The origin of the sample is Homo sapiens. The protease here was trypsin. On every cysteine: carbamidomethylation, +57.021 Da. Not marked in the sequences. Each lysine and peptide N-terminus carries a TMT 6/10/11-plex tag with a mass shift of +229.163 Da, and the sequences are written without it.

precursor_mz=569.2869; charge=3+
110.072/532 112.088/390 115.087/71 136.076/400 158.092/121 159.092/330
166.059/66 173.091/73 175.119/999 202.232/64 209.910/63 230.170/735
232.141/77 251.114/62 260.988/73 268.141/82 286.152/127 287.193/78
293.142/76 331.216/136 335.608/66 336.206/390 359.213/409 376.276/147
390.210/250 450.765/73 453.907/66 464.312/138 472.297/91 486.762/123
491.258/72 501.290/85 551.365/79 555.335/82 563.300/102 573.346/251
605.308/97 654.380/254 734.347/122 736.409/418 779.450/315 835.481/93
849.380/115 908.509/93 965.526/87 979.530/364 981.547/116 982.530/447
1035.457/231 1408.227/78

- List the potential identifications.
    GRLDWDENTSAGR (99%)

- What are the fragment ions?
  y1 at 175.119, y2 at 232.141, y4 at 390.210, y5 at 491.258, y6 at 605.308, y7 at 734.347, y8 at 849.380, y9 at 1035.457, b1 at 287.193, b4^2 at 336.206, b6^2 at 486.762, y1-NH3 at 158.092, y3-NH3 at 286.152, b4-NH3 at 654.380, immonium R-NH3 at 112.088, immonium W at 159.092, intact tag at 230.170

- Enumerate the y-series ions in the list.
  y1, y2, y4, y5, y6, y7, y8 and y9.

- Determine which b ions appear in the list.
  b1, b4 and b6.